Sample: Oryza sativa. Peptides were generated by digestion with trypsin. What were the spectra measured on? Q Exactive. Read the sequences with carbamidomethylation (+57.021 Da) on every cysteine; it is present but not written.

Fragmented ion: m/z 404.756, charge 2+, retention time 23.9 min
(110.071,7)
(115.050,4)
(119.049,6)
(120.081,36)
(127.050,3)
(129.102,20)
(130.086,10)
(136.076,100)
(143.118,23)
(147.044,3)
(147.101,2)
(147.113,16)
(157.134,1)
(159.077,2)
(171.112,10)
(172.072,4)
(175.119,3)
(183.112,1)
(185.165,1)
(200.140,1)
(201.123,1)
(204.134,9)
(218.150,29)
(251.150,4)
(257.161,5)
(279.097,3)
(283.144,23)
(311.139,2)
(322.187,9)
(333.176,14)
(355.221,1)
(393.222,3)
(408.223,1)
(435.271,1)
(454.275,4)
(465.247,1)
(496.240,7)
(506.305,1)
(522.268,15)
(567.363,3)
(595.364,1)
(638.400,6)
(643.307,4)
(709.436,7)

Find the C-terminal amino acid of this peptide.
The residue is lysine (K).

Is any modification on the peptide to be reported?
Nope.

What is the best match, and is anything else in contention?
VAALHLGK [99%]

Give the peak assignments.
110.071 = imm. H | 129.102 = y1-H2O | 130.086 = y1-NH3 | 143.118 = a2 | 147.113 = y1 | 171.112 = b2 | 204.134 = y2 | 322.187 = internal-ALH | 355.221 = y7 2+ | 393.222 = internal-AALH | 435.271 = internal-ALHL | 454.275 = y4 | 567.363 = y5 | 638.400 = y6 | 709.436 = y7

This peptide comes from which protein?
Adenosylhomocysteinase (Os11g0455500, Q0ISV7), residues 477 to 484 (shared; other genes: 2).

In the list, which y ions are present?
y1, y2, y4, y5, y6 and y7.